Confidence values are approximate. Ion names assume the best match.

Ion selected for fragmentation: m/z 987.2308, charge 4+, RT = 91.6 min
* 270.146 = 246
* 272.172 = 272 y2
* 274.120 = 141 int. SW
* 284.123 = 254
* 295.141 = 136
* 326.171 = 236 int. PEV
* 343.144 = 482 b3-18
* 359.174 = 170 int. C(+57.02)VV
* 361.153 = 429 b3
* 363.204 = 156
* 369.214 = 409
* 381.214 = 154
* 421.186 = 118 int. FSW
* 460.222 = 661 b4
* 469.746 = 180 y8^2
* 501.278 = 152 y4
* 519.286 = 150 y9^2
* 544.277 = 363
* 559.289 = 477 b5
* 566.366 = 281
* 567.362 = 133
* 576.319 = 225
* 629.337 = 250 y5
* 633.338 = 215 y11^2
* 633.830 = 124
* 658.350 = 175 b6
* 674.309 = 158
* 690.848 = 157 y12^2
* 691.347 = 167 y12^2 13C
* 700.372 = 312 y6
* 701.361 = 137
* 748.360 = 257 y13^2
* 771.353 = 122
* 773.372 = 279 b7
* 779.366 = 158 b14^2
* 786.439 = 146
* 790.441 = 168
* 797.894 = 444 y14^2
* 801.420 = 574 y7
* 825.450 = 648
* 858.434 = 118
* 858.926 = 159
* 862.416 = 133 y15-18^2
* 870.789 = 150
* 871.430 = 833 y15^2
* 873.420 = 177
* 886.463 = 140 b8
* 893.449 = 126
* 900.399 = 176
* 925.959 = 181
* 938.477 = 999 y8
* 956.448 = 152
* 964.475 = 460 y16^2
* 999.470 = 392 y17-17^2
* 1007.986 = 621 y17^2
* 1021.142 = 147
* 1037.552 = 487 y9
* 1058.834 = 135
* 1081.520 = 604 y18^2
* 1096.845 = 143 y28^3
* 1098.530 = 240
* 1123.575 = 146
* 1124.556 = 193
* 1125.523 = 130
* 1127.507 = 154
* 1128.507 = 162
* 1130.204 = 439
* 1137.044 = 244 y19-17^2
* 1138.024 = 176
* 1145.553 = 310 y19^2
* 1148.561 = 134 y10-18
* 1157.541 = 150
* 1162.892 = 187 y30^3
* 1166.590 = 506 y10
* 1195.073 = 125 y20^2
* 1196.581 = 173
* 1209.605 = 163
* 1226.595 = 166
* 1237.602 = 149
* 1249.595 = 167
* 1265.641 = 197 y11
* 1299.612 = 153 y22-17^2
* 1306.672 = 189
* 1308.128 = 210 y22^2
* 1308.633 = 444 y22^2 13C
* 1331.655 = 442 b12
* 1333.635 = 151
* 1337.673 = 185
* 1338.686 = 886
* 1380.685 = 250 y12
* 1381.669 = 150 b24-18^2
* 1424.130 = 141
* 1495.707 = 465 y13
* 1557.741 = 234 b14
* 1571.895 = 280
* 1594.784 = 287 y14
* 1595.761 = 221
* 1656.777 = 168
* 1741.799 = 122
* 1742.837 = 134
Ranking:
1) VTC(+57.02)VVVDISKDDPEVQFSWFVDDVEVHTAQTQPR	0.99
Chemical formula: C174H265N45O58S; Calculated mass: 3944.8891 Da; Error: +1.3 ppm; Bond coverage: 25 of 33; Measured neutral mass: 3944.894 Da; Stretches of unproven order: V1-C3, S9-D12, P13-E14, T31-Q32, P33-R34

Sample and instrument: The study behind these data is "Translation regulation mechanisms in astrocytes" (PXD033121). The sample is from Mus musculus. Proteins were cut into peptides with trypsin. MS instrument: Q Exactive HF | fragmentation: HCD.